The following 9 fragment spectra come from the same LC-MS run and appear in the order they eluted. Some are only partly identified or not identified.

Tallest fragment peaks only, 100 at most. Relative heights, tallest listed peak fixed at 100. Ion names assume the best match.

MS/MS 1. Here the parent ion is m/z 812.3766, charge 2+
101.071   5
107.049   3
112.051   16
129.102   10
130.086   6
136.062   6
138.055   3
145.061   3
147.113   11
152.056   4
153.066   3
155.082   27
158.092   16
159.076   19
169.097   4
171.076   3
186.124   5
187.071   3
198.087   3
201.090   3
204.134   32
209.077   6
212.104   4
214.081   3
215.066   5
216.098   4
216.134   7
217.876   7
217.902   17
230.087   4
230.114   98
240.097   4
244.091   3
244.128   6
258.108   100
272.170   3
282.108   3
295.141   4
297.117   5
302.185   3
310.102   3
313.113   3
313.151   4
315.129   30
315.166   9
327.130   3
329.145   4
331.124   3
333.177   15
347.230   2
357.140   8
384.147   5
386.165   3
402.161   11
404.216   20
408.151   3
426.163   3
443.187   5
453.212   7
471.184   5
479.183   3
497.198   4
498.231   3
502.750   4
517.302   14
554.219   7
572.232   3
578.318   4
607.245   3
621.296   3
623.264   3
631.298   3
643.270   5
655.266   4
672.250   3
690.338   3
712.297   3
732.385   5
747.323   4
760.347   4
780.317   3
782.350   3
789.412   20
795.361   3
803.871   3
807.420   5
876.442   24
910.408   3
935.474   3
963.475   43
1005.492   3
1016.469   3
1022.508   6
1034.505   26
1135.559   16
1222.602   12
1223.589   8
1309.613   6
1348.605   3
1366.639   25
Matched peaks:
147.113	y(1) +K
204.134	y(2) +G
333.177	y(3) +E
404.216	y(4) +A
517.302	y(5) +L
732.385	y(7) +SQ
789.412	y(8) +G
876.442	y(9) +S
963.475	y(10) +S
1034.505	y(11) +A
1135.559	y(12) +T
1222.602	y(13) +S
1309.613	y(14) +S
1366.639	y(15) +G
258.108	b(2) +AE[Carbamidomethyl]
315.129	b(3) +G
402.161	b(4) +S
129.102	y(1)-H2O
130.086	y(1)-NH3
186.124	y(2)-H2O
315.166	y(3)-H2O
240.097	b(2)-H2O
297.117	b(3)-H2O
384.147	b(4)-H2O
471.184	b(5)-H2O
572.232	b(6)-H2O
643.270	b(7)-H2O
230.114	a(2)
803.871	precursor-NH3++
145.061	int GS
159.076	int AS
187.071	int EG
198.087	int SQ-H2O
216.098	int SQ
244.091	int E[Carbamidomethyl]G
313.113	int E[Carbamidomethyl]GS-H2O
331.124	int E[Carbamidomethyl]GS
101.071	imm(Q)
Peptide matches:
- AE[Carbamidomethyl]GSSTASSGSQLAEGK [weak]
- [Carbamidomethyl]-AEGSSTASSGSQLAEGK [very weak]
Positional isomers that this scan does not fully resolve.

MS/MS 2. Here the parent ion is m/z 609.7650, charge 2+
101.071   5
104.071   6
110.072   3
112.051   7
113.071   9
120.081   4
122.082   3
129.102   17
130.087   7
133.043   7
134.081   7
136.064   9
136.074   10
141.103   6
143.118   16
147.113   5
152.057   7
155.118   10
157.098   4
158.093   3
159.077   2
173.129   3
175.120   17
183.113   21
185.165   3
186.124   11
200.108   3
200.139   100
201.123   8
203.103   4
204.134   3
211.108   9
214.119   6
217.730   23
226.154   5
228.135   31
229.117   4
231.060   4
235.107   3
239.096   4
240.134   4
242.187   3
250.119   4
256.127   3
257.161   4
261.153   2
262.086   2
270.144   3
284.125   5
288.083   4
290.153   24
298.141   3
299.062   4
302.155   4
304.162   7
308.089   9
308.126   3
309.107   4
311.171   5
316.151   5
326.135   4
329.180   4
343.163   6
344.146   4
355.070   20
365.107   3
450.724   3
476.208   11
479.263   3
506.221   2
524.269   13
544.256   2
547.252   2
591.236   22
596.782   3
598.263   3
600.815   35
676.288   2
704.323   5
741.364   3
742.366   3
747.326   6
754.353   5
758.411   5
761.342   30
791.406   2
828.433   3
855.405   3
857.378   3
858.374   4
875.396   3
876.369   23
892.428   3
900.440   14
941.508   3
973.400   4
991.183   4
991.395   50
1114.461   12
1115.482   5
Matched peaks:
175.120	y(1) +R
304.162	y(2) +E
476.208	y(3) +D[Carbamidomethyl]
591.236	y(4) +D
704.323	y(5) +I
761.342	y(6) +G
876.369	y(7) +D
991.395	y(8) +D
228.135	b(2) +NL
343.163	b(3) +D
158.093	y(1)-NH3
344.146	y(5)-NH3++
211.108	b(2)-NH3
326.135	b(3)-NH3
200.139	a(2)
288.083	int DDG
Peptide matches:
- NLDDGIDD[Carbamidomethyl]ER [moderate]

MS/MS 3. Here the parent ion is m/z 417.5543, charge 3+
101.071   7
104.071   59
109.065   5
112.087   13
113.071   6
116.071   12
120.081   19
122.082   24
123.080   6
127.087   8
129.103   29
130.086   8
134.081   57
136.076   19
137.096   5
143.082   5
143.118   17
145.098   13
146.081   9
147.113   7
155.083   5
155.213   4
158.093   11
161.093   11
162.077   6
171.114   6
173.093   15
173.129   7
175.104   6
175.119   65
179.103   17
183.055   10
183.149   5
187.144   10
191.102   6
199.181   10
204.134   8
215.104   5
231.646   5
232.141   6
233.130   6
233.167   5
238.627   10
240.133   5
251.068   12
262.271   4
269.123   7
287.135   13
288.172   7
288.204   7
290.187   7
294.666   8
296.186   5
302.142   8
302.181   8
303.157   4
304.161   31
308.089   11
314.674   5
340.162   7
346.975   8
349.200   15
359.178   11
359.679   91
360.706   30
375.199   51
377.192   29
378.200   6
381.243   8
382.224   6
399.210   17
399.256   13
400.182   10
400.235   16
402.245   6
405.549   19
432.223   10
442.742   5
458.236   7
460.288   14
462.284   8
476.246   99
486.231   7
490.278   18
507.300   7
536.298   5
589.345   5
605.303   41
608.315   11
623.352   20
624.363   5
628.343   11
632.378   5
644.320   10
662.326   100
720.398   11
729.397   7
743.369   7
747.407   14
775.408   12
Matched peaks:
175.119	y(1) +R
304.161	y(2) +E
375.199	y(3) +A
476.246	y(4) +T
238.627	y(4)++
377.192	b(2) +[Carbamidomethyl]-RY
490.278	b(3) +L
605.303	b(4) +D
303.157	b(4)++
662.326	b(5) +G
775.408	b(6) +L
158.093	y(1)-NH3
287.135	y(2)-NH3
458.236	y(4)-H2O
628.343	y(6)-H2O
314.674	y(6)-H2O++
743.369	y(7)-H2O
359.178	b(2)-H2O
644.320	b(5)-H2O
349.200	a(2)
462.284	a(3)
112.087	imm(R-NH3)
136.076	imm(Y)
Peptide matches:
- [Carbamidomethyl]-RYLDGLTAER [moderate]

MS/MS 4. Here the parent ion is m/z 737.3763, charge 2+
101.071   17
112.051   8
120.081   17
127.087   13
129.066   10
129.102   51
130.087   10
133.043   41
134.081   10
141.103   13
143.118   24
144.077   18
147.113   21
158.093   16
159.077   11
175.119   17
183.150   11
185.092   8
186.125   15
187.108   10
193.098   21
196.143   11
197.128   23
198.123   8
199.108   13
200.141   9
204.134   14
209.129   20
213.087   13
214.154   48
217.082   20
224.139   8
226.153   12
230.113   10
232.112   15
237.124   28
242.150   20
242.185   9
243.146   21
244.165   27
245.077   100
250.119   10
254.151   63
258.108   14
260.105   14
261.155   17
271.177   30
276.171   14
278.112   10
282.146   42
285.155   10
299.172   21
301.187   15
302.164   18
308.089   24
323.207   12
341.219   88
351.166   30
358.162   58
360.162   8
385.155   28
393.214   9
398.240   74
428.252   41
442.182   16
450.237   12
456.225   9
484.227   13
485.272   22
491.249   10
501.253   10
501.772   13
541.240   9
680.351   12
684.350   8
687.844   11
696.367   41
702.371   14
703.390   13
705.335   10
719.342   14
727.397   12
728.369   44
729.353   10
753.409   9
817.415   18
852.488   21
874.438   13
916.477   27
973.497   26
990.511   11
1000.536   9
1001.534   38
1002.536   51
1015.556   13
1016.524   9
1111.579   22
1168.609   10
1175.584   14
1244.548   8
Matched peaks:
147.113	y(1) +K
244.165	y(2) +P
341.219	y(3) +P
428.252	y(4) +S
727.397	y(6) +LE[Carbamidomethyl]
874.438	y(7) +M[Oxidation]
973.497	y(8) +V
242.150	b(2) +QI
501.253	b(4) +C[Carbamidomethyl]V
129.102	y(1)-H2O
130.087	y(1)-NH3
226.153	y(2)-H2O
323.207	y(3)-H2O
1168.609	y(10)-CH4SO
224.139	b(2)-H2O
385.155	b(3)-NH3
484.227	b(4)-NH3
729.353	b(6)-H2O
101.071	a(1)
214.154	a(2)
728.369	precursor-H2O++
282.146	int SPP
133.043	imm(C(cam))
Peptide matches:
- QIC[Carbamidomethyl]VVM[Oxidation]LE[Carbamidomethyl]SPPK [moderate]

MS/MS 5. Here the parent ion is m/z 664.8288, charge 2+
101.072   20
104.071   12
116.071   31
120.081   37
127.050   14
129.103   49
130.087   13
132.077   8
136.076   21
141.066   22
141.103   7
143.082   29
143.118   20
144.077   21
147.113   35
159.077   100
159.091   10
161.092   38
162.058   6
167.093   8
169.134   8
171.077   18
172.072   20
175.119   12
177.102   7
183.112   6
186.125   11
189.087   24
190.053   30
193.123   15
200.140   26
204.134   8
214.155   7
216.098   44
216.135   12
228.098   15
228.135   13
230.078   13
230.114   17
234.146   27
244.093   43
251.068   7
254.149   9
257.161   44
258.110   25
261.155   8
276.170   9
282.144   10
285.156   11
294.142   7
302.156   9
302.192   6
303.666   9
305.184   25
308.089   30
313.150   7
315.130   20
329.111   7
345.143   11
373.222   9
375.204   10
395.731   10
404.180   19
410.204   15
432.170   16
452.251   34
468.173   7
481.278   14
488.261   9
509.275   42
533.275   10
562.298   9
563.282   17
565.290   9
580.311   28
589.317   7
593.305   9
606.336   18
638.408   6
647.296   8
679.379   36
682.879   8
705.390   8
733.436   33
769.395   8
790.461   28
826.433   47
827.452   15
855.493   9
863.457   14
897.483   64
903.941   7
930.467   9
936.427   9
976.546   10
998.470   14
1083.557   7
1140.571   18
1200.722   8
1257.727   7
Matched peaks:
147.113	y(1) +K
234.146	y(2) +S
305.184	y(3) +A
452.251	y(4) +F
580.311	y(5) +Q
679.379	y(6) +V
897.483	y(8) +AF
1083.557	y(9) +E[Carbamidomethyl]
1140.571	y(10) +G
189.087	b(2) +ST
432.170	b(4) +GE[Carbamidomethyl]
129.103	y(1)-H2O
130.087	y(1)-NH3
216.135	y(2)-H2O
562.298	y(5)-H2O
563.282	y(5)-NH3
533.275	y(9)-H2O++
171.077	b(2)-H2O
228.098	b(3)-H2O
161.092	a(2)
404.180	a(4)
315.130	int GE[Carbamidomethyl]A
345.143	int TGE[Carbamidomethyl]
375.204	int FVQ
101.072	imm(Q)
120.081	imm(F)
Peptide matches:
- STGE[Carbamidomethyl]AFVQFASK [strong]
Modifications: carbamidomethylation on E4 | Explained intensity: 34%

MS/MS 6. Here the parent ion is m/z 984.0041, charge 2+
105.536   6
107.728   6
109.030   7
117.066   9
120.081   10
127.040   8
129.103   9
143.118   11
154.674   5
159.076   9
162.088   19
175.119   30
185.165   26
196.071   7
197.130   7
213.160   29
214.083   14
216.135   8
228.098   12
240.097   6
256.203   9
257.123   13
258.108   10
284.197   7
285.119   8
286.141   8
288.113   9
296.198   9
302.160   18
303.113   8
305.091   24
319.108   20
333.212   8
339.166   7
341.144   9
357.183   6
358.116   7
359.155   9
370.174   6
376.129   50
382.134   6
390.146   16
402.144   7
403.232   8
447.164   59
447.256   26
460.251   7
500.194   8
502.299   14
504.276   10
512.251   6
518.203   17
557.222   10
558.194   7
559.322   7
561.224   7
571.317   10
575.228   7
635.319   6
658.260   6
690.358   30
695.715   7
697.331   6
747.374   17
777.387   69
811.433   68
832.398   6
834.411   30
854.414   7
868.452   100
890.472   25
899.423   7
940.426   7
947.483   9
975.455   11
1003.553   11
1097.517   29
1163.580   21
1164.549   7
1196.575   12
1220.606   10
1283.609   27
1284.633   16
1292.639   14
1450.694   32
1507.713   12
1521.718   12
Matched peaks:
175.119	y(1) +R
403.232	y(3) +LD
502.299	y(4) +V
868.452	y(7) +PPD[Carbamidomethyl]
1097.517	y(9) +ND
1196.575	y(10) +V
1283.609	y(11) +S
213.160	b(2) +VL
284.197	b(3) +A
571.317	b(6) +GET
185.165	a(2)
256.203	a(3)
240.097	int AGE-H2O
258.108	int AGE
359.155	int AGET
Peptide matches:
- VLAGETLSVNDPPD[Carbamidomethyl]VLDR [very weak]
- VLAGETLSVND[Carbamidomethyl]PPDVLDR [very weak]
- VLAGETLSVNDPPDVLD[Carbamidomethyl]R [very weak]
Positional isomers that this scan does not fully resolve.

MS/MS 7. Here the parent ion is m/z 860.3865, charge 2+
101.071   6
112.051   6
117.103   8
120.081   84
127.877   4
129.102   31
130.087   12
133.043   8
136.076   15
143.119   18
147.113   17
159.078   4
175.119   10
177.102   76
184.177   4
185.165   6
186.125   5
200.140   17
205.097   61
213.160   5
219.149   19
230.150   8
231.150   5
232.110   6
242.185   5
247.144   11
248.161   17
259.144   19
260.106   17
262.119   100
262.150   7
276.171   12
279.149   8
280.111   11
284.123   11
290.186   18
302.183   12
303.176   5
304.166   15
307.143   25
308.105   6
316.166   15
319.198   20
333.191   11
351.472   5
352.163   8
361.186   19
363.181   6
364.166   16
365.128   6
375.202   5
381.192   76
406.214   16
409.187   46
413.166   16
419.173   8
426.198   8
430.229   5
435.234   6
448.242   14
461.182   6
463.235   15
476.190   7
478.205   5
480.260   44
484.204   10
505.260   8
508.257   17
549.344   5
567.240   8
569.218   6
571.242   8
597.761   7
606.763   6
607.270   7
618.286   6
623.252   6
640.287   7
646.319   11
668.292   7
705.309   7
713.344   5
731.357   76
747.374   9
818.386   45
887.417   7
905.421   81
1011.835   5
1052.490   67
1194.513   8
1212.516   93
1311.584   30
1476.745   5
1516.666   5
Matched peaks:
147.113	y(1) +K
248.161	y(2) +T
319.198	y(3) +A
448.242	y(4) +E
731.357	y(6) +PE[Carbamidomethyl]
818.386	y(7) +S
905.421	y(8) +S
1052.490	y(9) +F
1212.516	y(10) +C[Carbamidomethyl]
606.763	y(10)++
1311.584	y(11) +V
205.097	b(2) +GF
262.119	b(3) +G
409.187	b(4) +F
508.257	b(5) +V
668.292	b(6) +C[Carbamidomethyl]
129.102	y(1)-H2O
130.087	y(1)-NH3
230.150	y(2)-H2O
430.229	y(4)-H2O
713.344	y(6)-H2O
887.417	y(8)-H2O
1194.513	y(10)-H2O
597.761	y(10)-H2O++
177.102	a(2)
381.192	a(4)
480.260	a(5)
640.287	a(6)
219.149	int FV-CO
232.110	int VC[Carbamidomethyl]-CO
247.144	int FV
260.106	int VC[Carbamidomethyl]
280.111	int C[Carbamidomethyl]F-CO
284.123	int PE[Carbamidomethyl]
304.166	int GFV
308.105	int C[Carbamidomethyl]F
352.163	int FGF
413.166	int PE[Carbamidomethyl]E
484.204	int PE[Carbamidomethyl]EA
120.081	imm(F)
133.043	imm(C(cam))
607.270	y(10)++ M+1
Peptide matches:
- GFGFVC[Carbamidomethyl]FSSPE[Carbamidomethyl]EATK [moderate]

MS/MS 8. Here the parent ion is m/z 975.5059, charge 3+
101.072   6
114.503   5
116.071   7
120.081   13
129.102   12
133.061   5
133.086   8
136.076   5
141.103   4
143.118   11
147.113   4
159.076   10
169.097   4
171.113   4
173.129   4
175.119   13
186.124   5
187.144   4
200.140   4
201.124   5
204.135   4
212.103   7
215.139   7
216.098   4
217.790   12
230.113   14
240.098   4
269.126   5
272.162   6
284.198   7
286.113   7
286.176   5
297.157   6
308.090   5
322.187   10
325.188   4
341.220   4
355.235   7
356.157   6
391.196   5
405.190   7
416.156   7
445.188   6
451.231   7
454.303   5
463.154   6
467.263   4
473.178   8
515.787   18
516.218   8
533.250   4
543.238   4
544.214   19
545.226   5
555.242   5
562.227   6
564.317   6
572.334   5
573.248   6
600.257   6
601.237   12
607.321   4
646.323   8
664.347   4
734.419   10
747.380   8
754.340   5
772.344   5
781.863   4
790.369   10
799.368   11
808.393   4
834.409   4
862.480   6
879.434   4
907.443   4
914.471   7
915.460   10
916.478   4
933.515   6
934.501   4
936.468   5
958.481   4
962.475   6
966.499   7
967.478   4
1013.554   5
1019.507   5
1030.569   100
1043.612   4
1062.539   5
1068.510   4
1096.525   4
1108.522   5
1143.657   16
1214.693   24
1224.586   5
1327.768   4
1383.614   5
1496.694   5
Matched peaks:
175.119	y(1) +R
322.187	y(2) +F
451.231	y(3) +E
564.317	y(4) +I
734.419	y(6) +GL
862.480	y(7) +Q
933.515	y(8) +A
467.263	y(8)++
1030.569	y(9) +P
515.787	y(9)++
1143.657	y(10) +L
572.334	y(10)++
1214.693	y(11) +A
1327.768	y(12) +I
286.113	b(4)
772.344	b(10)
1096.525	b(14)
1224.586	b(15) +Q
1496.694	b(18) +SGQ
916.478	y(8)-NH3
1013.554	y(9)-NH3
543.238	b(7)-H2O
600.257	b(8)-H2O
754.340	b(10)-H2O
212.103	int GPG
269.126	int GPGG
284.198	int GLI
286.176	int TIA
297.157	int PAQ
325.188	int PGGL
101.072	imm(Q)
120.081	imm(F)
Peptide matches:
- [Carbamidomethyl]-GGGGFGAGPGPGGLQSGQTIALPAQGLIEFR [weak]

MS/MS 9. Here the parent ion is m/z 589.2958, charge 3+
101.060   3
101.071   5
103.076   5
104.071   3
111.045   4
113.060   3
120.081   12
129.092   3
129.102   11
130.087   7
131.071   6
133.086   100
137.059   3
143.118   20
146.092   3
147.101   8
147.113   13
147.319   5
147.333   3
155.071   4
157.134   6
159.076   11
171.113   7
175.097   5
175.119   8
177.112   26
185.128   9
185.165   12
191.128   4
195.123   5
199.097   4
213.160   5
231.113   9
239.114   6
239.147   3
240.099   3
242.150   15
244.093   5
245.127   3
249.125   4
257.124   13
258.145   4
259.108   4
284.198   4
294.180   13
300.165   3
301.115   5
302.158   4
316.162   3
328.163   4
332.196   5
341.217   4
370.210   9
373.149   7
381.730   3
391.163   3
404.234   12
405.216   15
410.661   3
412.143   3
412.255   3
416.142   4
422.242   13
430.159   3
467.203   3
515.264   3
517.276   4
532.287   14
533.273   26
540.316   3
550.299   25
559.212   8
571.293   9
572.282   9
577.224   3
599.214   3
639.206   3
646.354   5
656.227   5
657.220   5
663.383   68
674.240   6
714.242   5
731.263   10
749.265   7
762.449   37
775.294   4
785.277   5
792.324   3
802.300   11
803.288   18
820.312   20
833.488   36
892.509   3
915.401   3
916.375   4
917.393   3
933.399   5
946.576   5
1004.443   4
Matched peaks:
147.113	y(1) +K
294.180	y(2) +F
422.242	y(3) +Q
550.299	y(4) +Q
663.383	y(5) +L
332.196	y(5)++
762.449	y(6) +V
381.730	y(6)++
833.488	y(7) +A
946.576	y(8) +L
391.163	b(3) +EFN
577.224	b(4) +E[Carbamidomethyl]
749.265	b(6) +DG
820.312	b(7) +A
933.399	b(8) +L
1004.443	b(9) +A
129.102	y(1)-H2O
130.087	y(1)-NH3
405.216	y(3)-NH3
532.287	y(4)-H2O
533.273	y(4)-NH3
646.354	y(5)-NH3
259.108	b(2)-H2O
373.149	b(3)-H2O
559.212	b(4)-H2O
674.240	b(5)-H2O
731.263	b(6)-H2O
802.300	b(7)-H2O
803.288	b(7)-NH3
916.375	b(8)-NH3
249.125	a(2)
143.118	int AV-CO
157.134	int AL-CO
171.113	int AV
185.128	int AL
185.165	int VL-CO
213.160	int VL
242.150	int LQ
244.093	int DGA
257.124	int QQ
284.198	int LAV
301.115	int NE[Carbamidomethyl]
341.217	int VLQ
370.210	int LQQ
412.255	int AVLQ
416.142	int NE[Carbamidomethyl]D
430.159	int E[Carbamidomethyl]DGA
517.276	int LQQF
101.071	imm(Q)
120.081	imm(F)
Peptide matches:
- EFNE[Carbamidomethyl]DGALAVLQQFK [moderate]

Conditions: Sample origin: Homo sapiens. The study maps RNA-binding proteins (the RBPome) of primary T helper cells by UV crosslinking followed by oligo-dT RNA interactome capture and orthogonal organic phase separation. This human RNA interactome capture subset compares UV-crosslinked with non-crosslinked CD4+ T cell blasts cultured under TH0 conditions from separate donors, plus one induced regulatory T cell sample. Sample details: material: CD4+ T helper cells (TH0 culture); treatment: UV crosslinking; extract: oligo-dT RNA interactome capture eluate, RNase treated. Enzyme: trypsin. Acquisition details: instrument Q Exactive HF, fragmentation HCD.